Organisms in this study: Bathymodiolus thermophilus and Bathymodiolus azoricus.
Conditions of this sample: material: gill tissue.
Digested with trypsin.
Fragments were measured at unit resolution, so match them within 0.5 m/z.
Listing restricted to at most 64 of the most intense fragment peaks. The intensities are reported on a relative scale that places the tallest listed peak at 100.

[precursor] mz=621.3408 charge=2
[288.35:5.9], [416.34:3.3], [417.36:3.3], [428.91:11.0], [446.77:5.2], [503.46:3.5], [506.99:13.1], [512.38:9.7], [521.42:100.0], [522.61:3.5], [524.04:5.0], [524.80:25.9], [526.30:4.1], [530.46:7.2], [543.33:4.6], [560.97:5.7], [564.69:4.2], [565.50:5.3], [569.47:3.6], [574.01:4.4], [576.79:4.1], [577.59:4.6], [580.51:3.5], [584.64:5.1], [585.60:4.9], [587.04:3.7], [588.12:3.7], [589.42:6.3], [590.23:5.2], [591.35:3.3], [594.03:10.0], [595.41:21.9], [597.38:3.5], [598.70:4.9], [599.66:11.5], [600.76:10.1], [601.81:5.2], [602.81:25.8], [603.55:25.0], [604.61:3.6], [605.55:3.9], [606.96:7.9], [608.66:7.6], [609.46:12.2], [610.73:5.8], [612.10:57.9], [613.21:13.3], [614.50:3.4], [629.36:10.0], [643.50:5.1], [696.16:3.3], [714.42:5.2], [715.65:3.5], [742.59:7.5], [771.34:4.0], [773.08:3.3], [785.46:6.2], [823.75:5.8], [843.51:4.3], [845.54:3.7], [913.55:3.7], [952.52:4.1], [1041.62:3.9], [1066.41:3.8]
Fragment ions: y2 (288.35), y9-H2O++ (512.38), y9++ (521.42), b6-H2O (595.41), precursor-H2O++ (612.10), y5 (629.36), y6 (742.59), y7 (843.51), y9 (1041.62)
ID: LSPTTIPDEIR
Certainty: 99%
Not ruled out: none close
Modifications: none
Calculated monoisotopic mass: 1240.6663 Da
Precursor error: +0.6 ppm
Matched intensity: 38%
Cleavages seen: 5 of 10
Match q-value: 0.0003
Neutral mass: 1240.667 Da